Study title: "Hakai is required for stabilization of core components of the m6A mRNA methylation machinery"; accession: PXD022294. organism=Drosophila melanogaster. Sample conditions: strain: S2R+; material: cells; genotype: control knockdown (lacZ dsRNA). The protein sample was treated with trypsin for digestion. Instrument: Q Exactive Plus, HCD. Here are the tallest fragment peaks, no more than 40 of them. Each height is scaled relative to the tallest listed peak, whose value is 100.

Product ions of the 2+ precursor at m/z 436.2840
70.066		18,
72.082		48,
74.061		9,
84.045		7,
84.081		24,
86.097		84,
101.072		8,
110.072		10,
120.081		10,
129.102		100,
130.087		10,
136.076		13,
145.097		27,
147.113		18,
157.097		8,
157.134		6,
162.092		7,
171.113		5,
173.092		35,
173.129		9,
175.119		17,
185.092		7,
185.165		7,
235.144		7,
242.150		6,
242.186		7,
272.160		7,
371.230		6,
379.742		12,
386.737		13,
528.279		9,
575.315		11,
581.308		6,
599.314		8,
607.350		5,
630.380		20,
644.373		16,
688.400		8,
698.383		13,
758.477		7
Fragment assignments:
147.113	y1
630.380	y5
758.477	y6
379.742	y6++
242.186	b2
371.230	b3
129.102	y1-H2O
130.087	y1-NH3
84.045	Imm-E-H2O
84.081	Imm-K-NH3
86.097	Imm-L/I
101.072	Imm-Q
Interpretation: LKELLQK
Confidence in the match: 0.90
Other possibilities: nothing close
Modified residues: none | Chemical formula: C40H74N10O11 | Calculated monoisotopic mass: 870.5539 Da | Explained intensity: 47% | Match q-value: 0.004 | Protein: non-specific serine/threonine protein kinase (sti, M9PI41) | Position in protein: 471-477 | Species: Drosophila melanogaster